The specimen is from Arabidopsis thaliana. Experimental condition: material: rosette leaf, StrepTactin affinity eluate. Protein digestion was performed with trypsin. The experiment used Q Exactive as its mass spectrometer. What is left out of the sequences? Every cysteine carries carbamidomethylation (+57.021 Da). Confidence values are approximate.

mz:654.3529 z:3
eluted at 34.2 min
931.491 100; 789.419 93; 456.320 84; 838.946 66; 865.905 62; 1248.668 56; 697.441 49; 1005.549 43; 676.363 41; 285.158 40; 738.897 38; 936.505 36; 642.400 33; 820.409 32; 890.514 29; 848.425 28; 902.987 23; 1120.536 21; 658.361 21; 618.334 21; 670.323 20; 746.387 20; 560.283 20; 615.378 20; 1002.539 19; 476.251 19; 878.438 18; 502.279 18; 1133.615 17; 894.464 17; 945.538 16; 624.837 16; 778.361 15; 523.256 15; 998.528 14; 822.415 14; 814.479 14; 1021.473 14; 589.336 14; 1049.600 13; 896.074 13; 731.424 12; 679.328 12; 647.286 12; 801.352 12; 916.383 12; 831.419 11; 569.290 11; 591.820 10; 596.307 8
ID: VGQVTEVDKDTFWPIVK
Assignment confidence: confident, 99%
Other possibilities: -
PTMs: none
Formula: C91H141N21O27
Precursor mass error: +3.2 ppm
Intensity explained: 47%
Residues whose order the peaks leave open: E6-V7, D8-K9, T11-F12, P14-K17
Ions assigned: 285.158 b3 | 456.320 y4 | 596.307 b6-H2O | 624.837 y10++ | 642.400 y5 | 738.897 y12++ | 789.419 y13++ | 838.946 y14++ | 890.514 y7 | 894.464 y15-NH3++ | 902.987 y15++ | 931.491 y16++ | 1005.549 y8 | 1248.668 y10